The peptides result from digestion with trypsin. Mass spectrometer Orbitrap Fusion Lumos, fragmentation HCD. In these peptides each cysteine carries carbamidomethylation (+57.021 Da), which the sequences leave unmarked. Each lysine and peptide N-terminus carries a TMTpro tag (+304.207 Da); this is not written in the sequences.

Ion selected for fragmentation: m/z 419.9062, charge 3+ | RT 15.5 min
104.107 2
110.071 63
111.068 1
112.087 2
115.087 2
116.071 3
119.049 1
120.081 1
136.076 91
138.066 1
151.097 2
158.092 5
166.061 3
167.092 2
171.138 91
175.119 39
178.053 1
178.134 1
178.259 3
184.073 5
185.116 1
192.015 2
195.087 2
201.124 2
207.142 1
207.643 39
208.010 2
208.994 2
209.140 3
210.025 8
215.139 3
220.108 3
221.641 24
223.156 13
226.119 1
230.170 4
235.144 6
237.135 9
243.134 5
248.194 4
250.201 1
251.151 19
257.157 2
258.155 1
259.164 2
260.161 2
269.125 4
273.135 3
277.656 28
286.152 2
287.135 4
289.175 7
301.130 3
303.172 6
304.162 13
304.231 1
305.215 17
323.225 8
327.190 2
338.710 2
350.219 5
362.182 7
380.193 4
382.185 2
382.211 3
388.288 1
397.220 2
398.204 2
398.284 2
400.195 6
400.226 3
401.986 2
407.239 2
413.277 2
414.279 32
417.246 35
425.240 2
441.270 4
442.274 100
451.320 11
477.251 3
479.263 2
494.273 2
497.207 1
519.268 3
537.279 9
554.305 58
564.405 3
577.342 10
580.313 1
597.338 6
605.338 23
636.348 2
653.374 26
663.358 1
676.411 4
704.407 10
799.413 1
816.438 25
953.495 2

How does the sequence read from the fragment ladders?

The precursor ion (m/z 419.9062, charge 3+) has a neutral mass of 1256.697 Da.

We read the y series from the C-terminus, starting from water plus a proton (19.018):
y1 175.119: +156.101 = R
y2 304.162: +129.043 = E
y3 417.246: +113.084 = L/I
y4 554.305: +137.059 = H
y5 653.374: +99.069 = V
y6 816.438: +163.064 = Y
Between the last y ion and the whole peptide (MH+): 441.27 = H with the terminal +304.21

b-ion ladder, read starting at the N-terminus, from a single proton (1.007):
b1 442.274: +441.267 = H with the terminal +304.21
b2 605.338: +163.064 = Y
b3 704.407: +99.069 = V

The peptide in the match is HYVHLER, at 1256.695 Da by calculation. Note that the steps do not separate L from I.

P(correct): 99%
Labelled peaks: 110.071 (imm(H)); 112.087 (imm(R-NH3)); 136.076 (imm(Y)); 158.092 (y(1)-NH3); 175.119 (y(1)); 209.140 (internal VH-CO); 215.139 (internal LE-CO); 221.641 (b(1)²⁺); 223.156 (internal HL-CO); 237.135 (internal VH); 243.134 (internal LE); 251.151 (internal HL); 277.656 (y(4)²⁺); 286.152 (y(2)-H2O); 287.135 (y(2)-NH3); 303.172 (b(2)²⁺); 304.162 (y(2)); 305.215 (intact tag); 327.190 (y(5)²⁺); 350.219 (internal VHL); 362.182 (internal HLE-H2O); 380.193 (internal HLE); 414.279 (a(1)); 417.246 (y(3)); 442.274 (b(1)); 479.263 (internal VHLE); 537.279 (y(4)-NH3); 554.305 (y(4)); 577.342 (a(2)); 605.338 (b(2)); 636.348 (y(5)-NH3); 653.374 (y(5)); 676.411 (a(3)); 704.407 (b(3)); 799.413 (y(6)-NH3); 816.438 (y(6))